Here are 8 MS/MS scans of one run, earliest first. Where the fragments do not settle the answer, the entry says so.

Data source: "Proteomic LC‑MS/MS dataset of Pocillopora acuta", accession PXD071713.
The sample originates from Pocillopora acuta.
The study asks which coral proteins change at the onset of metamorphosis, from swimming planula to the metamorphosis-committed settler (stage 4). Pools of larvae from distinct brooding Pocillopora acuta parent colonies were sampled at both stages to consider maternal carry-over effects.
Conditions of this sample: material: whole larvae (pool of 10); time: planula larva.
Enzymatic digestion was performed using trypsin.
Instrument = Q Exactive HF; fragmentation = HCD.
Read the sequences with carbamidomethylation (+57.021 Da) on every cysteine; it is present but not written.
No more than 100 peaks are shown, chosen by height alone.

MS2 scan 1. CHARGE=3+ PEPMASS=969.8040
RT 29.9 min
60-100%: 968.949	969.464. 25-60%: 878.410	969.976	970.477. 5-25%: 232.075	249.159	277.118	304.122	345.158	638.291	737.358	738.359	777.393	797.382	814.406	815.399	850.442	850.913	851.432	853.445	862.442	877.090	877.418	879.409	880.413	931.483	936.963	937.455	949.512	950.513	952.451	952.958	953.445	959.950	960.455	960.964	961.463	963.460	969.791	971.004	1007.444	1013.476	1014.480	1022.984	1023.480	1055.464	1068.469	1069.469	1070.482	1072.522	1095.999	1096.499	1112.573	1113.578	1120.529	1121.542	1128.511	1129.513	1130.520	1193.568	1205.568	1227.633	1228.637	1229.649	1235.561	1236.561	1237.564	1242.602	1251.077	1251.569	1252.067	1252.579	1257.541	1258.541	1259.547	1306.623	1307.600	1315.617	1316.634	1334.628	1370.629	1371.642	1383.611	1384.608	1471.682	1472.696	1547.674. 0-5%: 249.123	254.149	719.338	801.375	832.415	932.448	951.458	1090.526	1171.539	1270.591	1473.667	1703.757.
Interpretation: LYKDDQVLDDTKTLEDCGFTTQTAK at M+2 (99%)
Peak identities: y11 (1257.541), y22 2+ iso1 (1251.569), y9 (1013.476), y10 (1128.511), y13 (1471.682), a2 (249.159), y10 iso1 (1129.513), y13 iso1 (1472.696), b19-NH3 2+ (1120.529), y9 iso1 (1014.480), y22 2+ (1251.077), y11 iso1 (1258.541), y12 (1370.629), y12 iso1 (1371.642), precursor-NH3 3+ (963.460), b7 (862.442), y8 (853.445), b11 (1306.623), y11 iso2 (1259.547), y10 iso2 (1130.520), b10 (1205.568), y22 2+ iso2 (1252.067), y21 2+ (1193.568), y15 2+ (850.913), b9-H2O (1072.522), b9 (1090.526)

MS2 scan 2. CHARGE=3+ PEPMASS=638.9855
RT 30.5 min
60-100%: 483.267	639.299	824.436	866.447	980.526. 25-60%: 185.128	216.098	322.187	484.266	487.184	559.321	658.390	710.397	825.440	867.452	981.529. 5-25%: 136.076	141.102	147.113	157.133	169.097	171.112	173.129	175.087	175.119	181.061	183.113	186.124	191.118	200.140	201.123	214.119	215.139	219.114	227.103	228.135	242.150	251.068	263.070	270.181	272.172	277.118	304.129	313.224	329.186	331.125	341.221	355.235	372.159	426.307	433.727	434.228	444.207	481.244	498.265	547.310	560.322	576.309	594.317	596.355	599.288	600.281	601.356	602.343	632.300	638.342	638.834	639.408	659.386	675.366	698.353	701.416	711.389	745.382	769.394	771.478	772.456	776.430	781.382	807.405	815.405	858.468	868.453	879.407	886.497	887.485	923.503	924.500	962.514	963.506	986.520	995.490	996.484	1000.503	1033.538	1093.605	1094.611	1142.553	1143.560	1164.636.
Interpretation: SQINTDIFEPAVDTHAR at M+1 (95%)
Peak identities: y8 (866.447), b2 (216.098), y8 iso1 (867.452), y1 (175.119), y10 (1142.553), y8 2+ (433.727), y6 (698.353), y5 (599.288), y10 iso1 (1143.560), y9 (995.490), y7 (769.394), y8 2+ iso1 (434.228), y8 iso2 (868.453)

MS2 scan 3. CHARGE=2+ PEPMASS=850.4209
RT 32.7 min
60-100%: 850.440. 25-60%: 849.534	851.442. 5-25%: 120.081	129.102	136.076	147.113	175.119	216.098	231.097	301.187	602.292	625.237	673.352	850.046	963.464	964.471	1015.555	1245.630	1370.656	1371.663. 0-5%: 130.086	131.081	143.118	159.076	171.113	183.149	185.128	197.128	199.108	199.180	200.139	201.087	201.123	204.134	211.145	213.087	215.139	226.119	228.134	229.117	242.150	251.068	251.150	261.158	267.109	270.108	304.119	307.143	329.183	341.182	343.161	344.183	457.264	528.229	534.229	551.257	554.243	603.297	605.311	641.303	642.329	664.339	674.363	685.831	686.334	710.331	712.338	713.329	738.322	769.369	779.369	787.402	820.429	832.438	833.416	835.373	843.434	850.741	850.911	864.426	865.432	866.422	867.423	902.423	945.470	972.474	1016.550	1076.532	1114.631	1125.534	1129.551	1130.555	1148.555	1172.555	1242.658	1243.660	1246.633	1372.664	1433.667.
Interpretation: SAGLPTAEEIQPWDGK at M+1 (99%)
Peak identities: y1-H2O (129.102), b3 (216.098), y5 (602.292), y12 (1370.656), y12 iso1 (1371.663), a4 (301.187), y1 (147.113), y5 iso1 (603.297), internal AGL (242.150), b2 (159.076), y12 2+ (685.831), y9 2+ (551.257), y1-NH3 (130.086), y12 2+ iso1 (686.334), internal PTAEE (528.229), y10 (1172.555), y6-NH3 (713.329), y8 (972.474), b4 (329.183), y2 (204.134), y12 iso2 (1372.664), y7 (843.434), a2 (131.081), y6-H2O (712.338)

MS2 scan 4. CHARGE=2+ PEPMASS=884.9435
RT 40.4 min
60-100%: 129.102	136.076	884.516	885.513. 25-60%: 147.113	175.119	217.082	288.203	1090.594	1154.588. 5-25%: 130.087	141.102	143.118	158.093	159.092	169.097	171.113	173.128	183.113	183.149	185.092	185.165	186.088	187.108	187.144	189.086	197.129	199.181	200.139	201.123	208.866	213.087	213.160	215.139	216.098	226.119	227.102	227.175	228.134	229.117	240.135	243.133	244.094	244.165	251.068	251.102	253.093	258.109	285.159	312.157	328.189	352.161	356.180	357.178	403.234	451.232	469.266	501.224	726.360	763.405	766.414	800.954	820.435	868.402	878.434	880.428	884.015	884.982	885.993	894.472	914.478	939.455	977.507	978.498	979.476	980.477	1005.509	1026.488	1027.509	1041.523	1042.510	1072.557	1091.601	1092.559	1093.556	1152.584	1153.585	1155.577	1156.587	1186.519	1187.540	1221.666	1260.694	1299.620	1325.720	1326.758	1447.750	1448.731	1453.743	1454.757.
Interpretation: SEIN(deam)GILM(ox)QTYVDLR (90%)
Peak identities: immonium Y (136.076), y2 (288.203), y1 (175.119), y9-CH4SO (1090.594), b2 (217.082), y9 (1154.588), y9-CH4SO iso1 (1091.601), y8 (1041.523), y8-CH4SO (977.507), y7 (894.472), y6 (766.414), b3-H2O (312.157), y11-CH4SO (1260.694), a2 (189.086), y3 (403.234), y1-NH3 (158.093)

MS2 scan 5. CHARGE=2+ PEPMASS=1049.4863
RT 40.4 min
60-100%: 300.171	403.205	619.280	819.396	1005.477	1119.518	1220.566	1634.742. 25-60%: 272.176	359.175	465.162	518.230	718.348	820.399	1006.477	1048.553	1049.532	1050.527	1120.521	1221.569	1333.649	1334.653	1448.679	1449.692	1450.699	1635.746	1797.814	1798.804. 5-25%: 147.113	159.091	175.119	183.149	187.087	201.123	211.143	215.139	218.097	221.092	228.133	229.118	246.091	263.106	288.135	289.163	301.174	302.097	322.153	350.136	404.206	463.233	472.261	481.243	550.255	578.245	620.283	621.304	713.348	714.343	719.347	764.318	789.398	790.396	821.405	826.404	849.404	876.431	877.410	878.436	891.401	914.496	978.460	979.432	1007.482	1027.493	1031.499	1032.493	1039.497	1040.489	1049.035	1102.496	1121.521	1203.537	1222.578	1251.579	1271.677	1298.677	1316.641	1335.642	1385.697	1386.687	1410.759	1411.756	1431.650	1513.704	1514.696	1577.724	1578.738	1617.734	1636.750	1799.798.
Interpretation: unidentified

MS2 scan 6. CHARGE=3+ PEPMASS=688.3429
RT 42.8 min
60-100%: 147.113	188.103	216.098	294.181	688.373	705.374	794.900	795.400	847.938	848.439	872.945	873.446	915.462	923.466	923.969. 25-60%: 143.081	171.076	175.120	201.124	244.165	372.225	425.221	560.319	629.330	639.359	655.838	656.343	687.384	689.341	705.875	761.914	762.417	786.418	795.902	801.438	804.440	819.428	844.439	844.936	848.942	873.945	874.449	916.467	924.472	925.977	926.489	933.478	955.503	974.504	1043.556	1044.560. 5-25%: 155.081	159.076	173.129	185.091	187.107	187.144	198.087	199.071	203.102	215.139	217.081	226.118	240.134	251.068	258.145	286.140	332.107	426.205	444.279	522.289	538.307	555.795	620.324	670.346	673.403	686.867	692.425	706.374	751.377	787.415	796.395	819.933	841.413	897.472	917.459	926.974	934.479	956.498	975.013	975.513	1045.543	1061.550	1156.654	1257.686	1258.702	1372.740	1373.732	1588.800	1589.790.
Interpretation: NTTGVSEDTLKEFTIMFK at M+2 (98%)
Peak identities: y2 (294.181), b2 (216.098), a2 (188.103), y13 2+ (794.900), y15 2+ (872.945), y15 2+ iso1 (873.446), y13 2+ iso1 (795.400), y7 (915.462), y16 2+ iso1 (923.969), y1 (147.113), y16 2+ (923.466), y3 (425.221), y8 (1043.556), y13 2+ iso2 (795.902), y8 iso1 (1044.560), y6 (786.418), y16 2+ iso2 (924.472), y15 2+ iso2 (873.945), y14 2+ (844.439), y7 iso1 (916.467), y14 2+ iso1 (844.936), y15 2+ iso3 (874.449), y5 (639.359), internal TGV (258.145), y9 (1156.654), y8 2+ (522.289), b2-NH3 (199.071), y12 2+ (751.377), b2-H2O (198.087), internal TGV-H2O (240.134), y4 (538.307), y10 (1257.686), y11 iso1 (1373.732), y6 iso1 (787.415), y11 (1372.740), internal SED (332.107), y13 (1588.800)

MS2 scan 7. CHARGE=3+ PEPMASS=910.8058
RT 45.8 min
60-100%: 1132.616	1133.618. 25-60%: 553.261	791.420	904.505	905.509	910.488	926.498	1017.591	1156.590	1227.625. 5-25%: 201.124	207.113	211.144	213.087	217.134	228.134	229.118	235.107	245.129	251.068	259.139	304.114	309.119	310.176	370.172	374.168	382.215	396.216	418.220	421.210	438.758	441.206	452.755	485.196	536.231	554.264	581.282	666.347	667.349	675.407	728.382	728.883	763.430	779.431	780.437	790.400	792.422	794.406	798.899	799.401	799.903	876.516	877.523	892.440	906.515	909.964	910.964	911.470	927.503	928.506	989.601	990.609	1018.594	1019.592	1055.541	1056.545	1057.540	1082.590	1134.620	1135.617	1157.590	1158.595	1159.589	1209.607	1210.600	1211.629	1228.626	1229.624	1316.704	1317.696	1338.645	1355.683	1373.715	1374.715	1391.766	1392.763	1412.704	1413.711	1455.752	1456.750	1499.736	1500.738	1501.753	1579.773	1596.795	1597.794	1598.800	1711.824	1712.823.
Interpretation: FNRYPLIIDPSGQATEFLLNEYK at M+2 (99%)
Peak identities: b9 (1132.616), b9 iso1 (1133.618), b7 (904.505), b6 (791.420), y9 (1156.590), b8 (1017.591), y10 (1227.625), y4 (553.261), b7 iso1 (905.509), y7 (926.498), b9 iso2 (1134.620), y5 (666.347), b8 iso1 (1018.594), y9 iso1 (1157.590), y14 (1596.795), y10 iso1 (1228.626), y6 (779.431), y8 (1055.541), b6 iso1 (792.422), y14 iso1 (1597.794), internal PSGQ (370.172), y2 (310.176), y14 2+ iso1 (799.401), y12 (1412.704), y14 2+ (798.899), y7 iso1 (927.503), y9 iso2 (1158.595), y8 iso1 (1056.545), b4 (581.282), y12 iso1 (1413.711), y13 (1499.736), b3 (418.220), y13 iso1 (1500.738), y10 iso2 (1229.624), b12 iso1 (1374.715), y14 iso2 (1598.800), b7 iso2 (906.515), y6 iso1 (780.437), a6 (763.430), y5 iso1 (667.349), b8 iso2 (1019.592), internal PL (211.144), y4 iso1 (554.264), internal ID-CO (201.124), b12 (1373.715), b7 2+ (452.755), y15 (1711.824), b11 (1316.704), y13 iso2 (1501.753), internal PSGQA (441.206), y15 iso1 (1712.823), b9 iso3 (1135.617), y9 iso3 (1159.589), y3-H2O (421.210), y4-NH3 (536.231), b6 2+ (396.216), internal DP (213.087), y14-NH3 (1579.773), internal ID (229.118), y11 (1355.683), y10-NH3 (1210.600), y7 iso2 (928.506), b11 iso1 (1317.696), internal LN (228.134), y10-H2O (1209.607), y8 iso2 (1057.540), y14 2+ iso2 (799.903)

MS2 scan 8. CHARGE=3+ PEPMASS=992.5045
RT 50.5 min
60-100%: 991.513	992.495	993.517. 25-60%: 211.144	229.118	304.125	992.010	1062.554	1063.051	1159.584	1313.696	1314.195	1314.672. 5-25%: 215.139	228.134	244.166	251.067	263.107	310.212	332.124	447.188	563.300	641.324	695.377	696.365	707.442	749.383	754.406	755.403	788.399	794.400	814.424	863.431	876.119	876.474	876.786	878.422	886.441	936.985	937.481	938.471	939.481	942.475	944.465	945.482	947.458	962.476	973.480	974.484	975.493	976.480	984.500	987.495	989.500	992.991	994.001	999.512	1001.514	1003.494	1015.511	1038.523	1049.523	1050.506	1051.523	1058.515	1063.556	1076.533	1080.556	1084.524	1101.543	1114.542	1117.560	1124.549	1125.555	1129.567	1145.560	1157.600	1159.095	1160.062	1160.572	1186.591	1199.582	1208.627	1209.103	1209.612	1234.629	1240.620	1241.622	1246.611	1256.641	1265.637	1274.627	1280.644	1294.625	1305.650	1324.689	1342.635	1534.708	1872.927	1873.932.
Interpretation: DSFPLVW(ox)ELPLKGDSFELHWSITDK (25%); else DSFPLVWELP(ox)LKGDSFELHWSITDK (5%); else something else (70%)
Same sequence; the site is what is uncertain.
Peak identities (best match): precursor 3+ (992.495), b11 (1313.696), y16 2+ iso1 (937.481), y19 2+ (1159.095), b3-H2O (332.124), y16 2+ (936.985), y20 2+ (1208.627), y5 (563.300), b6-H2O (641.324), y16 (1872.927), y7 (886.441), y13 (1534.708), y18-NH3 2+ (1049.523), y6 (749.383), y21-NH3 2+ (1256.641), y22 3+ (876.119), b4 (447.188), y16 iso1 (1873.932), y17-H2O 2+ (984.500), y8 (999.512)